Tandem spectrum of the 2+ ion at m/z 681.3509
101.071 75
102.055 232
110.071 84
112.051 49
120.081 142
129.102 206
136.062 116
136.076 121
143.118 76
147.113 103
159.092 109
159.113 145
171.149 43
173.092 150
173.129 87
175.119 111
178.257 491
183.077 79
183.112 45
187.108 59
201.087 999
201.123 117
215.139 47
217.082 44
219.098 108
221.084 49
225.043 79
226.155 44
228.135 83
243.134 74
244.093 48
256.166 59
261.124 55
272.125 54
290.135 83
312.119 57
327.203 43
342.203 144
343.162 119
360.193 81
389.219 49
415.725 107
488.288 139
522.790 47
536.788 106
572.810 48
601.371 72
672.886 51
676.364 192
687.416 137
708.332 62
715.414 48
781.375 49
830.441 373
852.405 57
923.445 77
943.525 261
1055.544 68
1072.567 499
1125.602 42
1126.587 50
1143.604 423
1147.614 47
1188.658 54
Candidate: KPYVLNDLEAEA
Estimated probability: 99%
Molecular formula: C61H96N14O21 | Monoisotopic mass: 1360.6874 Da | Matched intensity: 57% | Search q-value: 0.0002 | Taxon: Homo sapiens
Interpreted peaks:
219.098 y2+ +EA
290.135 y3+ +A
226.155 b2+ +KP
389.219 b3+ +Y
488.288 b4+ +V
601.371 b5+ +L
715.414 b6+ +N
830.441 b7+ +D
415.725 b7++
943.525 b8+ +L
1072.567 b9+ +E
536.788 b9++
1143.604 b10+ +A
201.087 y2-H2O+
272.125 y3-H2O+
1055.544 b9-NH3+
1125.602 b10-H2O+
1126.587 b10-NH3+
687.416 a6+
215.139 LE-CO internal
228.135 LN internal
243.134 LE internal
261.124 PY internal
327.203 VLN internal
343.162 LND internal
360.193 PYV internal
102.055 imm(E)
136.076 imm(Y)

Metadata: The sample was sourced from Homo sapiens. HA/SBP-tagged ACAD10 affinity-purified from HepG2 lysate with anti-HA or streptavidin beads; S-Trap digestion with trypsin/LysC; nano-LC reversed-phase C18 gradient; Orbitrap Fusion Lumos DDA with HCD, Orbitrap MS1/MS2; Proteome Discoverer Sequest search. The sample: material: cell lysate affinity pull-down; extract: anti-HA pull-down. The protease used was trypsin. For these measurements the instrument was Orbitrap Fusion Lumos and fragmentation was done by HCD.